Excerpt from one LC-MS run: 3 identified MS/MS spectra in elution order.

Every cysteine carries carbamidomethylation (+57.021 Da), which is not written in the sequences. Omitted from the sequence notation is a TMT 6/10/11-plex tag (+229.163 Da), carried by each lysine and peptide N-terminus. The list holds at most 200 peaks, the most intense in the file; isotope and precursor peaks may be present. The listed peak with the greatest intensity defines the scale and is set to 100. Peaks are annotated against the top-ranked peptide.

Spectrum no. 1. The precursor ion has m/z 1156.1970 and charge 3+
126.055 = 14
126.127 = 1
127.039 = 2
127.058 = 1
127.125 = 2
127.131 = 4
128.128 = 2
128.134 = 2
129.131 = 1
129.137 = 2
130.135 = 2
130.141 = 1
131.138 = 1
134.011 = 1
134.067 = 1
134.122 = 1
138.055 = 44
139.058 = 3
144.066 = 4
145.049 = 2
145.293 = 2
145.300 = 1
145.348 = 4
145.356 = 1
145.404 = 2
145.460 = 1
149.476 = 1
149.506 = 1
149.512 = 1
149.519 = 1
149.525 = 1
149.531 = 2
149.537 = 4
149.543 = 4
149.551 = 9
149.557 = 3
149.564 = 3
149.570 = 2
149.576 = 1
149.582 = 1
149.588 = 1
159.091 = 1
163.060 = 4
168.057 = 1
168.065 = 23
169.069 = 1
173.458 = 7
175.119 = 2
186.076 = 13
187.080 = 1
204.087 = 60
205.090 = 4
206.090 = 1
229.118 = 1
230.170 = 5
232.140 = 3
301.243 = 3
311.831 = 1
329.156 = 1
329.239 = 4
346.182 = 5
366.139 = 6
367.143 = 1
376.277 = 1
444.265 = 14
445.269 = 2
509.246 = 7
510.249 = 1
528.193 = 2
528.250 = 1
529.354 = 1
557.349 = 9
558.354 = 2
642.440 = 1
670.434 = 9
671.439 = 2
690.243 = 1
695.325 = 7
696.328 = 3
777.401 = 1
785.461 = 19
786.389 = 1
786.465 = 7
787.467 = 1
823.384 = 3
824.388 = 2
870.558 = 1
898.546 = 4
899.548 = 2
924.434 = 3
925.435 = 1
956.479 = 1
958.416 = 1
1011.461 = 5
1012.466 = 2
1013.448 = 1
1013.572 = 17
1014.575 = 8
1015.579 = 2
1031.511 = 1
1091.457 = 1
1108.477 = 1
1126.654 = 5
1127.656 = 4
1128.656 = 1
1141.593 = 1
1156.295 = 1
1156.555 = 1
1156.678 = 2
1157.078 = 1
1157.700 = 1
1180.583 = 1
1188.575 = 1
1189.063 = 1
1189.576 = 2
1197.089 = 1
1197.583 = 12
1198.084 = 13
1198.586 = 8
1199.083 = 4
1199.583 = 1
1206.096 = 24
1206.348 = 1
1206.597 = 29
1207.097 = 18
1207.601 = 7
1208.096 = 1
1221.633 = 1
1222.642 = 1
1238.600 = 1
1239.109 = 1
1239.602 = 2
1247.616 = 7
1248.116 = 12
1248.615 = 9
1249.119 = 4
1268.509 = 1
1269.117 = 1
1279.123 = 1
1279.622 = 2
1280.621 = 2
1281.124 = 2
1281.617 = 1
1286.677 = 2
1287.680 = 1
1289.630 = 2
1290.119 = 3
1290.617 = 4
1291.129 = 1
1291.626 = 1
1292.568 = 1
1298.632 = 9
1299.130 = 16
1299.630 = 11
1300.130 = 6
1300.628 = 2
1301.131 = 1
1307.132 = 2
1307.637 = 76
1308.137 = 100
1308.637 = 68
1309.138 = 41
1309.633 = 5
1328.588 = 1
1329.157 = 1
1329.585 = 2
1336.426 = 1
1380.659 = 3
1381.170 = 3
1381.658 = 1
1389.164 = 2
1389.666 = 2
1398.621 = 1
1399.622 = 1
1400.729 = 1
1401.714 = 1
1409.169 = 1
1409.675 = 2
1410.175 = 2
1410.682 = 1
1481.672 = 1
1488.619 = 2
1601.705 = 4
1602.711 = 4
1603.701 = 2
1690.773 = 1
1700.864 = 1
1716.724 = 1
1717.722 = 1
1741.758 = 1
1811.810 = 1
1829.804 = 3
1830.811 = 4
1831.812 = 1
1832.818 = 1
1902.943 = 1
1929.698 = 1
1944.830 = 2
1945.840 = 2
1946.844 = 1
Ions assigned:
ion	m/z
y1 +R	175.119
y2 +G	232.140
y3 +N	346.182
y4 +Y	509.246
y5 +W	695.325
y6 +Q	823.384
y7 +T	924.434
y8 +S	1011.461
y11 +LCN	1398.621
b1 +V	329.239
b2 +D	444.265
b3 +L	557.349
b4 +I	670.434
b5 +D	785.461
b6 +L	898.546
b7 +D	1013.572
b8 +L	1126.654
b9 +C	1286.677
b10 +N	1400.729
y3-NH3	329.156
y9-NH3	1108.477
y10-NH3	1268.509
a1	301.243
a3	529.354
a4	642.440
HexNAc fragment	138.055
HexNAc fragment	144.066
HexNAc-2H2O	168.065
HexNAc-H2O	186.076
HexNAc	204.087
HexHexNAc	366.139
Hex2HexNAc	528.193
Y0++	1206.096
Y1++	1307.637
Y2++	1409.169
DL internal	229.118
Imm-W	159.091
whole tag	230.170
reporter	126.127
reporter	127.125
reporter	127.131
reporter	128.128
reporter	128.134
reporter	129.131
reporter	129.137
reporter	130.135
reporter	130.141
reporter	131.138
HexNAc fragment isotope	139.058
HexNAc-2H2O isotope	169.069
HexNAc-H2O isotope	187.080
HexNAc isotope	205.090
HexHexNAc isotope	367.143
b2 isotope	445.269
y4 isotope	510.249
b3 isotope	558.354
b4 isotope	671.439
y5 isotope	696.328
b5 isotope	786.465
b5 2nd isotope	787.467
y6 isotope	824.388
b6 isotope	899.548
y7 isotope	925.435
y8 isotope	1012.466
b7 isotope	1014.575
b7 2nd isotope	1015.579
b8 isotope	1127.656
b8 2nd isotope	1128.656
Y0++ isotope	1206.597
Y0++ 2nd isotope	1207.097
Y0++ 3rd isotope	1207.601
b9 isotope	1287.680
Y1++ isotope	1308.137
Y1++ 2nd isotope	1308.637
Y1++ 3rd isotope	1309.138
y11 isotope	1399.622
Y2++ isotope	1409.675
Y2++ 2nd isotope	1410.175
Y2++ 3rd isotope	1410.682
Ranking: {"VDLIDLDLCNSTQWYNGR with an N-glycan of about 1054 Da, composition not settled, taking the precursor as the M+1 isotope peak": "90%"}

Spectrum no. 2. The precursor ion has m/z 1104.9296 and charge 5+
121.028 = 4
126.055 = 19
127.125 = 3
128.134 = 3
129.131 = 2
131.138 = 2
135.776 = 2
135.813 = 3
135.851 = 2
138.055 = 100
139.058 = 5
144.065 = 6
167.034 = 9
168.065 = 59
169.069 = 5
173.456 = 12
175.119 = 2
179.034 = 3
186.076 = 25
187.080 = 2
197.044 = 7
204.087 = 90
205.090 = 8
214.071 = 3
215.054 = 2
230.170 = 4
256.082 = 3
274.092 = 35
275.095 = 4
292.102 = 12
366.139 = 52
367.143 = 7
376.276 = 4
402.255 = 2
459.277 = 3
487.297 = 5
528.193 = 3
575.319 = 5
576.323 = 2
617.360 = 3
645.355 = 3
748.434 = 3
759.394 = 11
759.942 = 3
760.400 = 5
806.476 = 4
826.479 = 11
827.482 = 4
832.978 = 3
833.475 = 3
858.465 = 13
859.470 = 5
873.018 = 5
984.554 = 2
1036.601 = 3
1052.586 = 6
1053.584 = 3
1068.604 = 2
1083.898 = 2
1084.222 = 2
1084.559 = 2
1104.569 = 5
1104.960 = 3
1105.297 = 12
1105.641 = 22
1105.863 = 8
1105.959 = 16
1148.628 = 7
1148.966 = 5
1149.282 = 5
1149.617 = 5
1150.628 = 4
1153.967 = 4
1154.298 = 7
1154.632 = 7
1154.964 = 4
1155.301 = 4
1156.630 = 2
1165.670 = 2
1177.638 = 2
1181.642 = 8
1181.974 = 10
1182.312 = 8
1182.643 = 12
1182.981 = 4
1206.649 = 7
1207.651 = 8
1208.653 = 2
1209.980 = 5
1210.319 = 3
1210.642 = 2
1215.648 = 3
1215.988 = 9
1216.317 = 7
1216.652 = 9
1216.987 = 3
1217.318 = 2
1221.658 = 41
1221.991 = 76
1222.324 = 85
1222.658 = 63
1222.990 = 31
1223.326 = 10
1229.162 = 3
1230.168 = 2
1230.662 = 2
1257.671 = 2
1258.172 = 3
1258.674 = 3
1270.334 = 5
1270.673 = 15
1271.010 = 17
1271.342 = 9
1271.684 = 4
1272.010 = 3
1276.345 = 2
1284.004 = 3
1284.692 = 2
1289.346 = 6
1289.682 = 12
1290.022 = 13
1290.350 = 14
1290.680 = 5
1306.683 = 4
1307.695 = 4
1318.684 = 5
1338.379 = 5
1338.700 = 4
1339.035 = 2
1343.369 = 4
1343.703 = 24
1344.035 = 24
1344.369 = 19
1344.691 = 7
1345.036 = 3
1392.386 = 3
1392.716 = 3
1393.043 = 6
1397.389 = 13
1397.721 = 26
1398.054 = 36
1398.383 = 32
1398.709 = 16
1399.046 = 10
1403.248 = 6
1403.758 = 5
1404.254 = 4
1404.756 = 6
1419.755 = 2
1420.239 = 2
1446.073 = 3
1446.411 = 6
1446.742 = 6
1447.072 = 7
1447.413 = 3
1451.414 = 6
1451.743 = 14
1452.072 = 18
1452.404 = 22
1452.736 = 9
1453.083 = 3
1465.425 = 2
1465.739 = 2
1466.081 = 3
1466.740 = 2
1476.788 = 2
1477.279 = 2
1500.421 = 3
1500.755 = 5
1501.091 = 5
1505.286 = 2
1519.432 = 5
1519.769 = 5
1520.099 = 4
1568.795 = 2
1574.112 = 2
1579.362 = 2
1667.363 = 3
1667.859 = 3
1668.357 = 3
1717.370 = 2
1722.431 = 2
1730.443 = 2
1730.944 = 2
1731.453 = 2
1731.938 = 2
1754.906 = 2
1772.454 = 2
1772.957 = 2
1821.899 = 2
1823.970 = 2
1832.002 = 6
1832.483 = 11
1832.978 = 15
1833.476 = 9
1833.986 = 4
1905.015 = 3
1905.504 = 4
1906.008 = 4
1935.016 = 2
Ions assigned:
ion	m/z
y1 +R	175.119
y5	487.297
y8 +PIE	826.479
y11++ +PPE	575.319
y12 +G	1206.649
b2 +TA	402.255
b3 +G	459.277
b4 +W	645.355
b5 +N	759.394
b6 +V	858.465
b8 +PI	1068.604
b12++	748.434
a4	617.360
HexNAc fragment	138.055
HexNAc fragment	144.065
HexNAc-2H2O	168.065
HexNAc-H2O	186.076
HexNAc	204.087
NeuAc-H2O	274.092
NeuAc	292.102
HexHexNAc	366.139
Hex2HexNAc	528.193
Y0+++	1153.967
Y1+++	1221.658
Y1+Fuc+++	1270.334
Y2+++	1289.346
Y3+++	1343.369
Y4+++	1397.389
Y5+++	1451.414
Y0++	1730.443
Y1+Fuc++	1905.015
whole tag	230.170
reporter	127.125
reporter	128.134
reporter	129.131
reporter	131.138
HexNAc fragment isotope	139.058
HexNAc-2H2O isotope	169.069
HexNAc-H2O isotope	187.080
HexNAc isotope	205.090
NeuAc-H2O isotope	275.095
HexHexNAc isotope	367.143
b5 isotope	760.400
y8 isotope	827.482
b6 isotope	859.470
Y0+++ isotope	1154.298
Y0+++ 2nd isotope	1154.632
Y0+++ 3rd isotope	1154.964
y12 isotope	1207.651
y12 2nd isotope	1208.653
Y1+++ isotope	1221.991
Y1+++ 2nd isotope	1222.324
Y1+++ 3rd isotope	1222.658
Y1+Fuc+++ isotope	1270.673
Y1+Fuc+++ 2nd isotope	1271.010
Y1+Fuc+++ 3rd isotope	1271.342
Y2+++ isotope	1289.682
Y2+++ 2nd isotope	1290.022
Y2+++ 3rd isotope	1290.350
Y3+++ isotope	1343.703
Y3+++ 2nd isotope	1344.035
Y3+++ 3rd isotope	1344.369
Y4+++ isotope	1397.721
Y4+++ 2nd isotope	1398.054
Y4+++ 3rd isotope	1398.383
Y5+++ isotope	1451.743
Y5+++ 2nd isotope	1452.072
Y5+++ 3rd isotope	1452.404
Y0++ isotope	1730.944
Y0++ 2nd isotope	1731.453
Y1+Fuc++ isotope	1905.504
Y1+Fuc++ 2nd isotope	1906.008
Ranking: {"TAGWNVPIGTLRPFLN[Glycan:HexNAc4Hex5Fuc1NeuAc1]WTGPPEPIEAAVAR picked at isotope +1": "90%"}
Taxon: Homo sapiens

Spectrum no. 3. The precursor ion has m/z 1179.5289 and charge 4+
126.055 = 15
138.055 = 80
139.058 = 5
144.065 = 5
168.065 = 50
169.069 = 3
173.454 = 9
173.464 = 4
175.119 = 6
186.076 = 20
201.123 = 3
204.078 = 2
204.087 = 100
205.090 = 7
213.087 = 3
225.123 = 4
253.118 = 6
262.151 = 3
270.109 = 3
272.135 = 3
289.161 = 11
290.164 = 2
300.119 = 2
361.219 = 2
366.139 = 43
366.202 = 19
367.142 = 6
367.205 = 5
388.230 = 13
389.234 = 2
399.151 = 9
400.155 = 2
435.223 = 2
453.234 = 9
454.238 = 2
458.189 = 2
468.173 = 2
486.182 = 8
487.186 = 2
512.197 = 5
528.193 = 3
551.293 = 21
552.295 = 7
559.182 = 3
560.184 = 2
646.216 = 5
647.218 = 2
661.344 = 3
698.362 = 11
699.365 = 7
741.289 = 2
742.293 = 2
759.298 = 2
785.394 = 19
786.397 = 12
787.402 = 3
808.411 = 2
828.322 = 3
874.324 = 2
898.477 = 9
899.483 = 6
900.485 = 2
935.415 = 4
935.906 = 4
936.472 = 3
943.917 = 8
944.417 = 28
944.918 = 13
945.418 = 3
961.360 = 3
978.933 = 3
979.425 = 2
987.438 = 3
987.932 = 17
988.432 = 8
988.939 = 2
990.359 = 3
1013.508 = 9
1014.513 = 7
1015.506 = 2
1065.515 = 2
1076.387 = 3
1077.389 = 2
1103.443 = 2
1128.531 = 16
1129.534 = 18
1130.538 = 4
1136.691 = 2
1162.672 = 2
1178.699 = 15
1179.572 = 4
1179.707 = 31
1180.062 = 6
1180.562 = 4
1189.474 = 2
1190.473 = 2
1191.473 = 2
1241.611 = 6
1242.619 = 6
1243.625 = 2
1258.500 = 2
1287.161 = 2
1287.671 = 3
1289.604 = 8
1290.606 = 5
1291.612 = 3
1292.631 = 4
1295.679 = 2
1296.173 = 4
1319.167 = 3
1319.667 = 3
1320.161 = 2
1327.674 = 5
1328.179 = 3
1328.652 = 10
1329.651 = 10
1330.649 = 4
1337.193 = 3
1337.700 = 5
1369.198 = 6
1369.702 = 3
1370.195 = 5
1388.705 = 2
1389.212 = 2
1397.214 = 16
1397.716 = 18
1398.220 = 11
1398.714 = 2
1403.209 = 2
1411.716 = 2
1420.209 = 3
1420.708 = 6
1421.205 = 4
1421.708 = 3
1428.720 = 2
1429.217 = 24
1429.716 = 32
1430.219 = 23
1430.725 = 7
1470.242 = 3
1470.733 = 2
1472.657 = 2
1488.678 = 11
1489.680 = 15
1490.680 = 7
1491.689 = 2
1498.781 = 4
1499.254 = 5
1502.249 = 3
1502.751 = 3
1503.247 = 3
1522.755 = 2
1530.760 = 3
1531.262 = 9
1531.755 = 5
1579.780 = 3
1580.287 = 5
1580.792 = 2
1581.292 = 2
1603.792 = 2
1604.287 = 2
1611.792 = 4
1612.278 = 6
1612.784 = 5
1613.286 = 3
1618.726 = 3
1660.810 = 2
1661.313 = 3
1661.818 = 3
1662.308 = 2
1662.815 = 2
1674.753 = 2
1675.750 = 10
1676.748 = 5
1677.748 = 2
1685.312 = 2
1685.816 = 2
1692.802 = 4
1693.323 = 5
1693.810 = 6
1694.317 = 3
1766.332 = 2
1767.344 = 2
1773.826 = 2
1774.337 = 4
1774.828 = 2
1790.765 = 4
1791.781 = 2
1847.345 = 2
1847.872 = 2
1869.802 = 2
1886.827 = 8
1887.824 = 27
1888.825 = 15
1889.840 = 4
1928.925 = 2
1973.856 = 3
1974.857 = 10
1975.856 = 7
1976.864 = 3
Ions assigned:
ion	m/z
y1 +R	175.119
y2 +S	262.151
y3 +V	361.219
y5 +NW	661.344
y6 +F	808.411
y7 +Q	936.472
y8 +E	1065.515
y10 +LN	1292.631
HexNAc fragment	138.055
HexNAc fragment	144.065
HexNAc-2H2O	168.065
HexNAc-H2O	186.076
HexNAc	204.087
HexHexNAc	366.139
HexHexNAcFuc	512.197
Hex2HexNAc	528.193
Y0++	1327.674
Y1++	1429.217
Y1+Fuc++	1502.249
Y2++	1530.760
Y2+Fuc++	1603.792
Y3++	1611.792
Y4++	1692.802
Y5++	1773.826
SL internal	201.123
HexNAc fragment isotope	139.058
HexNAc-2H2O isotope	169.069
HexNAc isotope	205.090
HexHexNAc isotope	367.142
Y0++ isotope	1328.179
Y1++ isotope	1429.716
Y1++ 2nd isotope	1430.219
Y1++ 3rd isotope	1430.725
Y1+Fuc++ isotope	1502.751
Y1+Fuc++ 2nd isotope	1503.247
Y2++ isotope	1531.262
Y2++ 2nd isotope	1531.755
Y2+Fuc++ isotope	1604.287
Y5++ isotope	1774.337
Y5++ 2nd isotope	1774.828
Ranking: {"M[Oxidation]LNTSSLLEQLNEQFNWVSR, glycosylated (about 2061 Da of glycan, composition uncertain)": "90%"}

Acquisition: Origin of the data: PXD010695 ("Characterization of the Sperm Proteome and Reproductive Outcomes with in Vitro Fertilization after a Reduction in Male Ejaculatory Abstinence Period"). The sample is from Homo sapiens. Sample conditions: material: sperm from semen; clinical group: normal. The sample was digested using trypsin. How were the spectra acquired? On Orbitrap Fusion, using HCD.